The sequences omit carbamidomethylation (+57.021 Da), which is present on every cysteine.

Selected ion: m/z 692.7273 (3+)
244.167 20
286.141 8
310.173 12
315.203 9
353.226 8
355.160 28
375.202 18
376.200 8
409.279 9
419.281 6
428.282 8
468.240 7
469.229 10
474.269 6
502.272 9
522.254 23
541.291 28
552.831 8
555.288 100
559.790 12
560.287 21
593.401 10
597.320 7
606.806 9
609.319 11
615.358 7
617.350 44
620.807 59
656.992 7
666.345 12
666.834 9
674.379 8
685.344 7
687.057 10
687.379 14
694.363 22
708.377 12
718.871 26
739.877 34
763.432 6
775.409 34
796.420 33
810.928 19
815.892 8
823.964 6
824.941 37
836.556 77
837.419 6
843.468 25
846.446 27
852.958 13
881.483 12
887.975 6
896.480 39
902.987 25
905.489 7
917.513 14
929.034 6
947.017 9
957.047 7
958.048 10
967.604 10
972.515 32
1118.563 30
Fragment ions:
244.17: y2 +PK
315.20: y3 +A
428.28: y4 +I
836.56: y8
620.81: b11^2
718.87: b13^2 +PV
775.41: b14^2 +I
824.94: b15^2 +V
881.48: b16^2 +I
687.06: precursor-NH3^3
409.28: internal-PVIV
593.40: internal-PVIVIA
Likeliest peptide: HGPIALIDEFM(ox)PVIVIAPK
How sure: highly likely
Precursor mass error: +5.4 ppm | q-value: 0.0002 | Protein match: Glutamine--fructose-6-phosphate aminotransferase [isomerizing] (glmS, A0AAC9GI14) | Protein positions: 512-530

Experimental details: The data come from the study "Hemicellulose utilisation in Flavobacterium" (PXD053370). Origin (species): Flavobacterium sp. F52. Sample conditions: material: whole cells; medium: minimal A medium with glucose. The proteins had been digested by trypsin. MS/MS acquired on Orbitrap Fusion.